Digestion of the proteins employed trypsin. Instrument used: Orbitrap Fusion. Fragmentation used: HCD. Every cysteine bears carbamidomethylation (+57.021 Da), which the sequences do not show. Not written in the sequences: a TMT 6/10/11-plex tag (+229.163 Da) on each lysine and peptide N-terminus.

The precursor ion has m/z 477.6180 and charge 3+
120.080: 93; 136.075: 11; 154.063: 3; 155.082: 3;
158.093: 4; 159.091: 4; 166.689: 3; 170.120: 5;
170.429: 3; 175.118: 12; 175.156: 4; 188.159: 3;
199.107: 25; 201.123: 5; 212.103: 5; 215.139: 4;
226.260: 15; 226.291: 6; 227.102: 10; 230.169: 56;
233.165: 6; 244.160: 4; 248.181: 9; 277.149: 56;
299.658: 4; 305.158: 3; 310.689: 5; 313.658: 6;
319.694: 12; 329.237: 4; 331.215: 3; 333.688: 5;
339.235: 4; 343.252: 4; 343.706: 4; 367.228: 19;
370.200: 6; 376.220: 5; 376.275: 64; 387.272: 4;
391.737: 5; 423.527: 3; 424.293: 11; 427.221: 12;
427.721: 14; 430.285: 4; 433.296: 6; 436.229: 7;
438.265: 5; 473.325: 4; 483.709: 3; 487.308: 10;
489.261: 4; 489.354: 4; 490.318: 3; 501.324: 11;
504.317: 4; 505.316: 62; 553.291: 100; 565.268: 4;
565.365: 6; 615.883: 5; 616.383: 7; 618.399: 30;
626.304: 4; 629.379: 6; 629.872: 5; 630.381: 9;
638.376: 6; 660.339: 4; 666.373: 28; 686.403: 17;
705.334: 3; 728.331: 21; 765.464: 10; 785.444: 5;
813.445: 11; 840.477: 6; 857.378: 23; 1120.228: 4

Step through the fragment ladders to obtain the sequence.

Precursor at m/z 477.6180 and 3+, hence neutral mass 1429.832 Da.

Beginning at water plus a proton (19.018), read the y ions from the C-terminus:
y1 376.275: +357.257 = K(+229.16)
y2 505.316: +129.041 = E
y3 618.399: +113.083 = L/I
y4 765.464: +147.065 = F
The last y ion falls 665.38 short of MH+, which corresponds to an open gap

b ions read from the N-terminal end; the starting point is a proton (1.007):
b1 367.228: +366.221 = H with the terminal +229.16
b2 438.265: +71.037 = A
b3 553.291: +115.026 = D
b4 666.373: +113.082 = L/I
b5 813.445: +147.072 = F
From the last b ion to the whole peptide (MH+, less water): 599.38 = an open gap

This spectrum was matched to HADIFLEK, which has a computed mass of 1429.833 Da. Caveat: nothing in these steps tells L from I.

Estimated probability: 99%
Peaks accounted for:
ion	m/z
immonium F	120.080
whole tag	230.169
b3^2	277.149
b4^2	333.688
a1	339.235
b1	367.228
y1	376.275
b2	438.265
y2-H2O	487.308
y2	505.316
b3	553.291
y3	618.399
a4	638.376
b4	666.373
y4	765.464
a5	785.444
b5	813.445